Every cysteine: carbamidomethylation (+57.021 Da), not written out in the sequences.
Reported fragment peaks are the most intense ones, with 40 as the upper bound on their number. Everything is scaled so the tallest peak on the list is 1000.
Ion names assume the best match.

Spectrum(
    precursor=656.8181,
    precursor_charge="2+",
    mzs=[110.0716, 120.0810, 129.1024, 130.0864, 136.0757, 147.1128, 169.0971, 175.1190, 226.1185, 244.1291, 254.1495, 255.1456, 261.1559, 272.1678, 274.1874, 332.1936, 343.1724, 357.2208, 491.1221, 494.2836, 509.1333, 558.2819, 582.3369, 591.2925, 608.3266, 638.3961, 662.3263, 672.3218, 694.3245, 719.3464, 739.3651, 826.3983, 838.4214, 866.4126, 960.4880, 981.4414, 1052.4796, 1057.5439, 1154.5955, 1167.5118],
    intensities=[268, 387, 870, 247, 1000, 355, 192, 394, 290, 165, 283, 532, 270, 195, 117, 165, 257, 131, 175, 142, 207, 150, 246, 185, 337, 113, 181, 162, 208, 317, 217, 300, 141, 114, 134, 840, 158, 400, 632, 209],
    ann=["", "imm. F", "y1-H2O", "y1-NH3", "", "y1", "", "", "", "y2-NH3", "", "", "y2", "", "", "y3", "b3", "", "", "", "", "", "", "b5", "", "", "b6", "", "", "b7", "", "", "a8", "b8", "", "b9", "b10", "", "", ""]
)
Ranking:
#1 RADTFAGFDANK, firm, 99%
Elemental formula: C57H85N17O19; Calculated monoisotopic mass: 1311.6208 Da; Explained intensity: 40%; Cleavages seen: 8 of 11; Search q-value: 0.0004; Precursor neutral mass: 1311.622 Da; Residues the ladder does not order: R1-D3, T4-F5

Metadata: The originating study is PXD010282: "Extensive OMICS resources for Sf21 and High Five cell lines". The study covers Spodoptera frugiperda and Trichoplusia ni. The sample: strain: Sf21; material: cells; extract: tryptic peptides, high pH reversed-phase prefractionated; method: MaxQuant Andromeda peak list, HCD FTMS. Digestion: trypsin. Multiply charged fragments may be listed at their singly charged m/z, since the data were charge-deconvoluted.